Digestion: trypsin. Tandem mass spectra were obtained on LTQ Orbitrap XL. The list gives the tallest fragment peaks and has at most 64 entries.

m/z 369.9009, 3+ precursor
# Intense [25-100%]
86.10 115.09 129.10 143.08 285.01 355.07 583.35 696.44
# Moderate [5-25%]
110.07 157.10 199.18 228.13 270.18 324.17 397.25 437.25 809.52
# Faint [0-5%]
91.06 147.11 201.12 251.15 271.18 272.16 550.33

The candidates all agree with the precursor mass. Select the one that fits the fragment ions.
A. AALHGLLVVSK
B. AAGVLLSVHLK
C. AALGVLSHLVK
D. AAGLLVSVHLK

Which one? B, AAGVLLSVHLK.

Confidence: 0.99
Marked peaks:
ion	m/z
y1	147.11
y3	397.25
y5	583.35
y6	696.44
y7	809.52
b2	143.08
y1-H2O	129.10
a2	115.09
internal GV	157.10
internal LS	201.12
internal AGV	228.13
internal HL	251.15
internal GVL	270.18
internal SVH	324.17
internal LSVH	437.25
imm(L/I)	86.10
imm(H)	110.07